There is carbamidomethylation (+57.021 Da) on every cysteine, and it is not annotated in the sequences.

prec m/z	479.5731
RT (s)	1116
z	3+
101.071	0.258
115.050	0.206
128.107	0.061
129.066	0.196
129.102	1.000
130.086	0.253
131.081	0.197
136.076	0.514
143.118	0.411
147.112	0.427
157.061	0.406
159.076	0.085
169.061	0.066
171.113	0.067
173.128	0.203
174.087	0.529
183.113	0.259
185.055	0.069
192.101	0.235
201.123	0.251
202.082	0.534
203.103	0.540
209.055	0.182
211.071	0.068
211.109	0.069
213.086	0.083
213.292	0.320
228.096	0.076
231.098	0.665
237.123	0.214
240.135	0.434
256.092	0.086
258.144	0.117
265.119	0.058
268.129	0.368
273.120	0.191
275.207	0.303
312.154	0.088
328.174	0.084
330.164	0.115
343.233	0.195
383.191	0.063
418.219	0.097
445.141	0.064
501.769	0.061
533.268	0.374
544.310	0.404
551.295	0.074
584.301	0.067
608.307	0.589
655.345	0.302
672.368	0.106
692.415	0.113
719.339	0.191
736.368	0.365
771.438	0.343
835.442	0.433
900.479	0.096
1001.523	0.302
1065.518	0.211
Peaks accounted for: y1-H2O (129.102), y5 (608.307), b2 (202.082), a2 (174.087), internal SAV-H2O (240.135), y7 (835.442), y1 (147.112), y5-CH4SO (544.310), y9++ (533.268), y6 (736.368), y7-CH4SO (771.438), y2 (275.207), y9-CH4SO (1001.523), immonium Q (101.071), y1-NH3 (130.086), y9 (1065.518), y6-NH3 (719.339), b3 (273.120), internal SAV (258.144), internal VTE (330.164), y6-CH4SO (672.368), y7++ (418.219), y8-CH4SO (900.479), internal VTE-H2O (312.154), b3-NH3 (256.092), y4 (551.295), b2-NH3 (185.055)
Candidate peptides:
#1 NSAVTEVQGM[Oxidation]EKK (confident, 99%)
PTMs: oxidation on M10 | Elemental formula: C58H101N17O23S | Calculated mass: 1435.6977 Da | Error: -0.2 ppm | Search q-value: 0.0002 | Observed mass: 1435.697 Da

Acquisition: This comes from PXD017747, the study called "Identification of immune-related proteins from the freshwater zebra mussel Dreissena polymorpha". This one is from Dreissena polymorpha. The protease here was trypsin. Mass spectrometer: Q Exactive HF.